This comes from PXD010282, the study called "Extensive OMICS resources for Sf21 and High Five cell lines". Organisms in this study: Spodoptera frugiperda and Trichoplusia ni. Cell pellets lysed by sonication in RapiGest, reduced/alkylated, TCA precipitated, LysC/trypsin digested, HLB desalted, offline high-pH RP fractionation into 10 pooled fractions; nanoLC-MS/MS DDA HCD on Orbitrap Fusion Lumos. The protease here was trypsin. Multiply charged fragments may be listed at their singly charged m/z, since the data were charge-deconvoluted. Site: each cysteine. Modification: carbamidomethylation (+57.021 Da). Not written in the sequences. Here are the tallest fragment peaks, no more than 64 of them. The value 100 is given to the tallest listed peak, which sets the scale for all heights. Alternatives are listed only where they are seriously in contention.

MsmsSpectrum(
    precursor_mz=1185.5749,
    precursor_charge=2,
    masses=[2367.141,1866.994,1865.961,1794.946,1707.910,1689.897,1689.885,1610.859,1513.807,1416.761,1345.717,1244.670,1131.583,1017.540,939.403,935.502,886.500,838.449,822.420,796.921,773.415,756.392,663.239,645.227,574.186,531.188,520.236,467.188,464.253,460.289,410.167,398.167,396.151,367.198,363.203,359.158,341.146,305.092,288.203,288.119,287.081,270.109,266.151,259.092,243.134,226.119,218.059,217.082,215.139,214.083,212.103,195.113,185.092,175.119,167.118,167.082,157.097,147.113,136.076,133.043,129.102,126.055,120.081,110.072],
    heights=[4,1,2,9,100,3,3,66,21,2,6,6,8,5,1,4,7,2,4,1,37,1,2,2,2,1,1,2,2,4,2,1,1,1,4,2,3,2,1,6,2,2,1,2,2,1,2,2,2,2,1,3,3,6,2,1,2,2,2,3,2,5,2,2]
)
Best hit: GCSEAASPPPATLNMIPSETALR (0.99)
PTMs: only the fixed ones
Molecular formula: C99H164N28O35S2
Intensity explained: 85%
Cleavages seen: 16 of 22
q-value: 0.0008
Species: Spodoptera frugiperda
Observed mass: 2369.135 Da
Annotated peaks:
133.043: imm. C(cam)
157.097: int SP-CO
167.082: int SP-H2O
167.118: int PP-CO
175.119: y1+
185.092: int SP
195.113: int PP
215.139: int TL
217.082: int SE
218.059: b2+
266.151: int PPA
270.109: int SEA-H2O
287.081: b3-H2O+
288.119: int SEA
288.203: y2+
305.092: b3+
359.158: int SEAA
363.203: int PPPA
367.198: int PPAT
460.289: y4+
464.253: int PPPAT
645.227: b7-H2O+
663.239: b7+
756.392: y7-NH3+
773.415: y7+
796.921: y15-H2O++
886.500: y8+
1017.540: y9+
1131.583: y10+
1244.670: y11+
1345.717: y12+
1416.761: y13+
1513.807: y14+
1610.859: y15+
1689.897: y16-H2O+
1707.910: y16+
1794.946: y17+